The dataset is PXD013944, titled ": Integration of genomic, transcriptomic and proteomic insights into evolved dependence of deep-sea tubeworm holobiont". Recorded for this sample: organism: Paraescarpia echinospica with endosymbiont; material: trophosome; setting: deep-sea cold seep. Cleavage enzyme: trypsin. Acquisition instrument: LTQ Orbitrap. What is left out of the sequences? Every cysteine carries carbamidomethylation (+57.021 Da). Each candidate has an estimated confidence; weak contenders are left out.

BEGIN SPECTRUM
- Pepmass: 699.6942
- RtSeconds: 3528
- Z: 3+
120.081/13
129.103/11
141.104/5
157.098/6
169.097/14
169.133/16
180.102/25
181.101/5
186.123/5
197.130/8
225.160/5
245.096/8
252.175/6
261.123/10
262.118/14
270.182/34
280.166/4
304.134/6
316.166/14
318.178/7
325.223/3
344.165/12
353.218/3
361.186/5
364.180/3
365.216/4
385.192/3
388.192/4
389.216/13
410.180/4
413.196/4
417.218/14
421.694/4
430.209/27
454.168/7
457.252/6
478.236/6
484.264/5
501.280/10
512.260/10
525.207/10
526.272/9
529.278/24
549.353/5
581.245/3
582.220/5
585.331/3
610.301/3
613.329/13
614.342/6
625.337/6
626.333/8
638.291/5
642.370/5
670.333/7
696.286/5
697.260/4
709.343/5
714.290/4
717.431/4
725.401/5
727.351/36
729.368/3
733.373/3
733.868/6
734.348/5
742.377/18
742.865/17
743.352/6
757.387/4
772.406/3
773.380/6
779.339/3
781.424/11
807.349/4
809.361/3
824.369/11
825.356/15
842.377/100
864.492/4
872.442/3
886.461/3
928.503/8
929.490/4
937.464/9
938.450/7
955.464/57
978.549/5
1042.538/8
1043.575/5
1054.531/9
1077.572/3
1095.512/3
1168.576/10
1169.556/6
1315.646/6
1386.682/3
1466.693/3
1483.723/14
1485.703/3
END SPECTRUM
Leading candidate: GVIM(+15.99)PVPAFNVIN(+0.98)GGSHAGNK isolated at M+1
Chance of being right: 90%
Molecular formula: C92H146N26O28S
Monoisotopic mass: 2095.0521 Da
Precursor neutral mass: 2096.061 Da (M+1 peak)
Fragment assignments: 318.178 is y3, 389.216 is y4, 526.272 is y5, 670.333 is y7, 727.351 is y8, 364.180 is y8++, 842.377 is y9, 421.694 is y9++, 955.464 is y10, 478.236 is y10++, 1054.531 is y11, 1168.576 is y12, 1315.646 is y13, 1386.682 is y14, 1483.723 is y15, 742.377 is y15++, 157.098 is b2, 270.182 is b3, 417.218 is b4, 781.424 is b8, 928.503 is b9, 1042.538 is b10, 709.343 is y8-H2O, 824.369 is y9-H2O, 825.356 is y9-NH3, 733.373 is y15-H2O++, 252.175 is b3-H2O, 353.218 is b4-CH4SO, 717.431 is b8-CH4SO, 978.549 is b10-CH4SO, 129.103 is a2, 141.104 is internal PA-CO, 169.097 is internal PA, 169.133 is internal PV-CO, 197.130 is internal PV, 245.096 is internal M(+15.99)P, 262.118 is internal FN, 316.166 is internal PAF, 344.165 is internal M(+15.99)PV, 361.186 is internal FNV, 430.209 is internal PAFN, 457.252 is internal VIM(+15.99)P, 529.278 is internal PAFNV, 626.333 is internal PVPAFN, 120.081 is immonium F